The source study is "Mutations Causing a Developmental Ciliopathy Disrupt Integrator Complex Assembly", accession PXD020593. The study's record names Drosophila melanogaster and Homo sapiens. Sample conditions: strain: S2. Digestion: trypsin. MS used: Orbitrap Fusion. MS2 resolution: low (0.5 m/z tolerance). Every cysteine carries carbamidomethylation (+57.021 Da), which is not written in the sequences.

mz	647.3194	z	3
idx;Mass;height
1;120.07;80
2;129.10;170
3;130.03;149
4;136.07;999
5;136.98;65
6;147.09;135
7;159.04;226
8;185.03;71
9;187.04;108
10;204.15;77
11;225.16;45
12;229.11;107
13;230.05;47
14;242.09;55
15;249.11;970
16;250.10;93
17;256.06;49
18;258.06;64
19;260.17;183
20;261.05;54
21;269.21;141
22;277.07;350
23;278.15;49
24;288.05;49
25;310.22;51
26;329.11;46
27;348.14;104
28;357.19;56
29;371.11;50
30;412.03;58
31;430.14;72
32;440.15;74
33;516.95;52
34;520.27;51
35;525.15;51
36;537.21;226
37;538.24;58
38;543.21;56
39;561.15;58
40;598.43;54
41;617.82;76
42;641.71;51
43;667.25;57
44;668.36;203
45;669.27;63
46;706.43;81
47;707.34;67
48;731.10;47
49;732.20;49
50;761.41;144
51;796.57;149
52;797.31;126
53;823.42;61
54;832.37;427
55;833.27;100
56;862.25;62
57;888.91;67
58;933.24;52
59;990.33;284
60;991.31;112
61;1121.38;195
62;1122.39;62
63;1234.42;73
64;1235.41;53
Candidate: YLAAWTLMGHEFMELK
Match confidence: 0.99
Mods: none
Chemical formula: C91H134N20O23S2
Mass error: -0.4 ppm
Matched intensity: 66%
Bond coverage: 11 of 15
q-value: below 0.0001
Precursor neutral mass: 1938.936 Da
Identified fragments:
m/z 147.09: y1
m/z 260.17: y2
m/z 520.27: y4
m/z 667.25: y5
m/z 990.33: y8
m/z 1121.38: y9
m/z 561.15: y9^2
m/z 1234.42: y10
m/z 617.82: y10^2
m/z 668.36: y11^2
m/z 761.41: y12^2
m/z 797.31: y13^2
m/z 832.37: y14^2
m/z 277.07: b2
m/z 348.14: b3
m/z 706.43: b6
m/z 129.10: y1-H2O
m/z 242.09: y2-H2O
m/z 371.11: y3-H2O
m/z 249.11: a2
m/z 120.07: immonium F
m/z 136.07: immonium Y
m/z 159.04: immonium W
m/z 991.31: y8 isotope
m/z 1122.39: y9 isotope
m/z 1235.41: y10 isotope